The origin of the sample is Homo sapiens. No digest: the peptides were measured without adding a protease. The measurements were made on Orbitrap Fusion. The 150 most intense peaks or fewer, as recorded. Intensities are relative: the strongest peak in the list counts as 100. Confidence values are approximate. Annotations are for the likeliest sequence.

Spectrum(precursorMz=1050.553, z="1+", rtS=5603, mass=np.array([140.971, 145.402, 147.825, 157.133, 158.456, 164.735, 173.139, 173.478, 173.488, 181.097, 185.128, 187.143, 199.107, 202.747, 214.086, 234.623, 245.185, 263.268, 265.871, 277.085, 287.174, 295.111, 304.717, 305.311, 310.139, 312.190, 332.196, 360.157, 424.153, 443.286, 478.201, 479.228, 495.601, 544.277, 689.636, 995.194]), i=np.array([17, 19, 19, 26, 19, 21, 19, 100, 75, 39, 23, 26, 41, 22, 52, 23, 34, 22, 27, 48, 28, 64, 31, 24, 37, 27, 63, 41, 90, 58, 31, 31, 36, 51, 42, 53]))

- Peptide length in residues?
  It has 9 residues.

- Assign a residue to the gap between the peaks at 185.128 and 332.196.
  The gap amounts to 147.068; the matching residue is phenylalanine (F) at residue mass 147.068.

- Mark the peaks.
  b3 = 332.20; y4 = 443.29; b5-CH4SO = 544.28; y2 = 245.19; b4 = 479.23; a2 = 157.13; b2 = 185.13

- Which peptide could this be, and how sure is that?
  ALFM[Oxidation]EPTLL 0.99

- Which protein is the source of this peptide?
  ATP-binding cassette sub-family F member 1 (ABCF1, Q8NE71), residues 465 to 473.

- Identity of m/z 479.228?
  That's b4 at m/z 479.228, in other words the first 4 residues (ALFM), charge 1+.